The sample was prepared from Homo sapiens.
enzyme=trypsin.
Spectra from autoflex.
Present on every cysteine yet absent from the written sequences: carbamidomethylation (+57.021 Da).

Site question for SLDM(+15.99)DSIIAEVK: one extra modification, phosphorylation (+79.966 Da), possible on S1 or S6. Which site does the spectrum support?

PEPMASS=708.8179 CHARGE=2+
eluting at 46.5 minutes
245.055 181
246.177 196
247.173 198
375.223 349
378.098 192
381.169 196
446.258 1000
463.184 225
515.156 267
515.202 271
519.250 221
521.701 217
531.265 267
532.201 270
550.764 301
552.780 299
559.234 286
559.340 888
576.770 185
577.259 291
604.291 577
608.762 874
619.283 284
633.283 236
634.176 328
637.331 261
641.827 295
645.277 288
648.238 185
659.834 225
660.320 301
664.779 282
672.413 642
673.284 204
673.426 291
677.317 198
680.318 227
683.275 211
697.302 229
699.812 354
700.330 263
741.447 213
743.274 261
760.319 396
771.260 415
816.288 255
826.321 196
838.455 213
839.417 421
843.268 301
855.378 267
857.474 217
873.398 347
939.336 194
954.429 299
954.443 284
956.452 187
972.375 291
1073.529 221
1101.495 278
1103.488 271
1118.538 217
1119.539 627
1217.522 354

S6 bears the modification, and the peptide is SLDM(+15.99)DS(+79.97)IIAEVK. The site that agrees with y10²⁺ at 608.762, y7 at 839.417 and y8 at 954.443 is S6 and not S1.

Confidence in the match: high
Matched peaks: y2 246.177 | y3 375.223 | y4 446.258 | b4 463.184 | y5 559.340 | y10²⁺ 608.762 | prec-H3PO4²⁺ 659.834 | y6 672.413 | prec-H2O²⁺ 699.812 | y7-H3PO4 741.447 | b7-H3PO4 760.319 | y7 839.417 | b8-H3PO4 873.398 | y8 954.443 | y9 1101.495 | y10-H3PO4 1118.538